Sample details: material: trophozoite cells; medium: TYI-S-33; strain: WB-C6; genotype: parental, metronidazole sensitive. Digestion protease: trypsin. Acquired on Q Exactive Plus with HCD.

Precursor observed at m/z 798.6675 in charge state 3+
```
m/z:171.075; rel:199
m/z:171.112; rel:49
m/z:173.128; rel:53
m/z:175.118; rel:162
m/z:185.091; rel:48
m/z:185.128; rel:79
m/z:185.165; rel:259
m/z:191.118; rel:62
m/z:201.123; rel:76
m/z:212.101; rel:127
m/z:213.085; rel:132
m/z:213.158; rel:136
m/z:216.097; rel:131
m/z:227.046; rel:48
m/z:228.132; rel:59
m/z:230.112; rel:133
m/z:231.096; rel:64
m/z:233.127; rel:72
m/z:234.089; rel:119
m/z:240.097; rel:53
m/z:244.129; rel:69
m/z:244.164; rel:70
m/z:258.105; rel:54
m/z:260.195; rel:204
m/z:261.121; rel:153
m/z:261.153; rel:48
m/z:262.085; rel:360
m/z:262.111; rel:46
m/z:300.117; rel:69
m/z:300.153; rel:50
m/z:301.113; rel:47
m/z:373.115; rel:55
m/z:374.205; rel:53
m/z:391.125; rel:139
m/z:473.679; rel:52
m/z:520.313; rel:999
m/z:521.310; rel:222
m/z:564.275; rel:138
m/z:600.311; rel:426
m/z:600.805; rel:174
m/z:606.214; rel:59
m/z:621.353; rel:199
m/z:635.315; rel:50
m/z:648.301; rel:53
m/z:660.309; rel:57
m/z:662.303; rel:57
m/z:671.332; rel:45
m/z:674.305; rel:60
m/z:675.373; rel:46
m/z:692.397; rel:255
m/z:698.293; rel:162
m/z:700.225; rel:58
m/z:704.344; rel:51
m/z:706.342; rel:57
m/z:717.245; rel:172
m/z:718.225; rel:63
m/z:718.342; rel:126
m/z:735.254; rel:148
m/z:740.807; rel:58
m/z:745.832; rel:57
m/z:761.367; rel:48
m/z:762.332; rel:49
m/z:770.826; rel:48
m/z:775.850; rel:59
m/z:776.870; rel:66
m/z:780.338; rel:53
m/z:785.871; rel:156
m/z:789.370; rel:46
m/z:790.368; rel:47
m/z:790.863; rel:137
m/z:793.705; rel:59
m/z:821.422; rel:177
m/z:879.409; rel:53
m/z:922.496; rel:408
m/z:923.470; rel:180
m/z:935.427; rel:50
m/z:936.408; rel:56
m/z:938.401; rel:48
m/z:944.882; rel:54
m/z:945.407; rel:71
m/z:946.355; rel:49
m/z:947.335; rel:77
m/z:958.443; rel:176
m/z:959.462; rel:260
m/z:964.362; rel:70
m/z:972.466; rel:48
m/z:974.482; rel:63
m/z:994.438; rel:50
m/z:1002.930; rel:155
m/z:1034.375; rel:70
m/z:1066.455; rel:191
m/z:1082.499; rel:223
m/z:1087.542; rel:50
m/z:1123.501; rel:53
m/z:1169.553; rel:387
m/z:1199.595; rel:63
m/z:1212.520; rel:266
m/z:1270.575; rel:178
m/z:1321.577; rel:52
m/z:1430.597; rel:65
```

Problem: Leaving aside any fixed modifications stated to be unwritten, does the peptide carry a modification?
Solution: Yes, it carries carbamidomethylation on C2, carbamidomethylation on C9 and carbamidomethylation on C12.

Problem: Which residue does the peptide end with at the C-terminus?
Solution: Lysine, symbol K.

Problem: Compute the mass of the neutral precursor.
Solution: 2392.981 Da; that is (m/z − 1.00728) times 3.

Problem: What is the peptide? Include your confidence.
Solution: TC[+57.0215]ENTETQC[+57.0215]TSC[+57.0215]TEATPYLK
Confidence: 0.99
Also possible: nothing close

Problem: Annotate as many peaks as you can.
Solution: 520.31 = y_4, 922.50 = y_8, 1169.55 = y_10, 262.09 = b_2, 692.40 = y_6, 1082.50 = y_9, 260.20 = y_2, 621.35 = y_5, 1270.58 = y_11, 821.42 = y_7, 717.25 = b_6-H2O, 735.25 = b_6, 391.13 = b_3, 234.09 = a_2, 947.34 = b_8-NH3, 945.41 = y_16^2, 964.36 = b_8, 1430.60 = y_12, 718.23 = b_6-NH3, 606.21 = b_5, 936.41 = y_16-H2O^2, 373.12 = b_3-H2O, 374.21 = internal PYL, 946.36 = b_8-H2O, 770.83 = y_13-H2O^2, 675.37 = y_6-NH3

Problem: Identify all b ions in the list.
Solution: b2, b3, b5, b6 and b8.

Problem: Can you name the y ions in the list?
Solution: y2, y4, y5, y6, y7, y8, y9, y10, y11, y12 and y16.